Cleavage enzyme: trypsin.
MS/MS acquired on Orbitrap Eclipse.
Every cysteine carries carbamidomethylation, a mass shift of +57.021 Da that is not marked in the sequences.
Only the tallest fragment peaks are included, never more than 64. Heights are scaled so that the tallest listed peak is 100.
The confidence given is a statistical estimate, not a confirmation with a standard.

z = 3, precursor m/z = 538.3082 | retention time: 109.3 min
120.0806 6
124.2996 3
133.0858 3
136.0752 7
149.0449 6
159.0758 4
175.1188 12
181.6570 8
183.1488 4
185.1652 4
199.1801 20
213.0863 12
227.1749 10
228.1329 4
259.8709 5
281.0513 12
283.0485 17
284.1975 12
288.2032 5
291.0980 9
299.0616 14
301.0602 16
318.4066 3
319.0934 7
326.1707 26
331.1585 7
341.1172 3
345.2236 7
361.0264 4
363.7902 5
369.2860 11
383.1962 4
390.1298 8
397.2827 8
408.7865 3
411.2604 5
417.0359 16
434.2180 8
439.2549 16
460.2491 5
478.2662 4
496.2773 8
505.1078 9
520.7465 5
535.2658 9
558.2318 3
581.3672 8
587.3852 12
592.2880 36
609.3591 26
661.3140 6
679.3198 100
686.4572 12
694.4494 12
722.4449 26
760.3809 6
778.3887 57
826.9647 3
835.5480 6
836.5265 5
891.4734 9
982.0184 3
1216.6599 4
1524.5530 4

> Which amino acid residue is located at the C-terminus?
That is arginine (R).

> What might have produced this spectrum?
ILGIPDLLVSGTCVR
Confidence: firm
Other possibilities: none

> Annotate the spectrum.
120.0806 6 none
124.2996 3 none
133.0858 3 none
136.0752 7 none
149.0449 6 none
159.0758 4 internal-GT
175.1188 12 y(1)
181.6570 8 none
183.1488 4 none
185.1652 4 none
199.1801 20 a(2)
213.0863 12 internal-PD
227.1749 10 b(2)
228.1329 4 none
259.8709 5 none
281.0513 12 none
283.0485 17 none
284.1975 12 b(3)
288.2032 5 none
291.0980 9 none
299.0616 14 none
301.0602 16 none
318.4066 3 none
319.0934 7 none
326.1707 26 internal-IPD
331.1585 7 y(6)-H2O++
341.1172 3 none
345.2236 7 none
361.0264 4 none
363.7902 5 none
369.2860 11 a(4)
383.1962 4 none
390.1298 8 none
397.2827 8 b(4)
408.7865 3 none
411.2604 5 none
417.0359 16 none
434.2180 8 y(3)
439.2549 16 internal-IPDL
460.2491 5 none
478.2662 4 none
496.2773 8 none
505.1078 9 none
520.7465 5 none
535.2658 9 y(4)
558.2318 3 none
581.3672 8 a(6)
587.3852 12 none
592.2880 36 y(5)
609.3591 26 b(6)
661.3140 6 y(6)-H2O
679.3198 100 y(6)
686.4572 12 none
694.4494 12 a(7)
722.4449 26 b(7)
760.3809 6 y(7)-H2O
778.3887 57 y(7)
826.9647 3 none
835.5480 6 none
836.5265 5 none
891.4734 9 y(8)
982.0184 3 none
1216.6599 4 none
1524.5530 4 none

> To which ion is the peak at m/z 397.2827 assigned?
The ion observed at m/z 397.2827 is b(4). It represents the first 4 residues (ILGI), charge 1+.

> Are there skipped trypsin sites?
No missed cleavages.